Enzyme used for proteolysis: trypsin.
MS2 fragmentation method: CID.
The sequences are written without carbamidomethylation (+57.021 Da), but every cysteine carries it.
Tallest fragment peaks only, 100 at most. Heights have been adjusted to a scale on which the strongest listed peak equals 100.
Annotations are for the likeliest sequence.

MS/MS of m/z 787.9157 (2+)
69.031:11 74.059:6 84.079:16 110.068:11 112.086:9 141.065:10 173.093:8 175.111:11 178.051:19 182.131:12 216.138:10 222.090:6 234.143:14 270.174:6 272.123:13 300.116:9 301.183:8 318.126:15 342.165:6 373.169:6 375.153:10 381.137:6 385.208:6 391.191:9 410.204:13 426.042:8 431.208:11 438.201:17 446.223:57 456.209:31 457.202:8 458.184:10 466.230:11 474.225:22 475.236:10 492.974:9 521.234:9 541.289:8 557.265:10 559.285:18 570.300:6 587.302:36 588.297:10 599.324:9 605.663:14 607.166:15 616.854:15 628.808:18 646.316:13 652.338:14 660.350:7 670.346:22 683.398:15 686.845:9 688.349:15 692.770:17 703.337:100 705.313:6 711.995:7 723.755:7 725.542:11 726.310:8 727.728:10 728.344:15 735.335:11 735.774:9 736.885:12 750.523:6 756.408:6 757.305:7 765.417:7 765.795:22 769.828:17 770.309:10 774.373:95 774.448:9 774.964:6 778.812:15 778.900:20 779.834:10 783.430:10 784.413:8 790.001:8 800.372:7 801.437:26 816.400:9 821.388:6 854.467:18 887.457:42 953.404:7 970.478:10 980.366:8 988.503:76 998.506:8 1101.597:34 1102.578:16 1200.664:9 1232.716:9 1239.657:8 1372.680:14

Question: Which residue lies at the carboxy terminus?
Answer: R, arginine.

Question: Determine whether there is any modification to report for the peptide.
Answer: None to report.

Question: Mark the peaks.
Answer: a1 74.059 | R-NH3 immonium 112.086 | a2 175.111 | int(DGV) 272.123 | b3-H2O 300.116 | b3 318.126 | int(TDGV) 373.169 | b4 375.153 | int(DGVL) 385.208 | y3 391.191 | a5 446.223 | b5-H2O 456.209 | b5 474.225 | y5 559.285 | b6 587.302 | y6 646.316 | b7-H2O 670.346 | y14²⁺ 686.845 | b7 688.349 | y7 703.337 | y8 774.373 | precursor-H2O²⁺ 778.900 | b8-H2O 783.430 | b8 801.437 | b9-H2O 854.467 | y9 887.457 | y10-H2O 970.478 | y10 988.503 | b11-H2O 998.506 | y11 1101.597 | y12 1200.664 | y13-H2O 1239.657 | y14 1372.680

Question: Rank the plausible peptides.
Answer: TTDGVLTIAGSPASER, strong

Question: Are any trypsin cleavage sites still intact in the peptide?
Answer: None present.

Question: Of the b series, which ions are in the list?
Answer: b3, b4, b5, b6, b7 and b8.

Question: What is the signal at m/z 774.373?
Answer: Identity of m/z 774.373: y8 - the last 8 residues (AGSPASER), charge 1+.